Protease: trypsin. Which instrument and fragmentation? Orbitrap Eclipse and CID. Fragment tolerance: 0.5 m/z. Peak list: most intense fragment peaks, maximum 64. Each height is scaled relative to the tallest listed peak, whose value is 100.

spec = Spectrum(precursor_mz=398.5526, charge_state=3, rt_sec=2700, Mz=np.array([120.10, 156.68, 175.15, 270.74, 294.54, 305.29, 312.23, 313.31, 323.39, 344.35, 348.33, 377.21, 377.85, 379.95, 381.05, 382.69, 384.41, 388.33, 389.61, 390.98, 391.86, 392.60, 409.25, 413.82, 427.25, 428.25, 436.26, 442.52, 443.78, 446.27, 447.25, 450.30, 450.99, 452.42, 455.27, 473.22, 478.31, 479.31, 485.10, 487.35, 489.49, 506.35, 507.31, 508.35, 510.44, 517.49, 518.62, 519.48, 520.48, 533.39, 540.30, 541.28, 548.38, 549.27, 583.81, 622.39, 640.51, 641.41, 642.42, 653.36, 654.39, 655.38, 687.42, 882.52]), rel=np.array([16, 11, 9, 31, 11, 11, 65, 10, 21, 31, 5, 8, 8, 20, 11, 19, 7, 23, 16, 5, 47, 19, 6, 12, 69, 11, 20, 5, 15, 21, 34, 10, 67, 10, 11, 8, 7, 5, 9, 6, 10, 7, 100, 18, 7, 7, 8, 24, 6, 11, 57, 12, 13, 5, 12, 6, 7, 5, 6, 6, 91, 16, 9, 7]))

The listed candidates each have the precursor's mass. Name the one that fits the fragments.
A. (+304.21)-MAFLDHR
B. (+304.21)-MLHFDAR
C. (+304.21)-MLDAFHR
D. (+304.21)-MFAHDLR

(+304.21)-MAFLDHR, candidate A. Looking at matched b and y ions, we get 14 for A, 7 for B, 9 for C and 8 for D.

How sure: 99%
Marked peaks: 175.15 [y1+] | 312.23 [y2+] | 156.68 [y2++] | 427.25 [y3+] | 540.30 [y4+] | 270.74 [y4++] | 687.42 [y5+] | 344.35 [y5++] | 379.95 [y6++] | 436.26 [b1+] | 507.31 [b2+] | 654.39 [b3+] | 384.41 [b4++] | 882.52 [b5+] | 510.44 [b6++] | 409.25 [y3-H2O+] | 392.60 [prec-H2O+++] | 120.10 [Imm-F] | 428.25 [y3+ 13C] | 508.35 [b2+ 13C] | 541.28 [y4+ 13C] | 655.38 [b3+ 13C]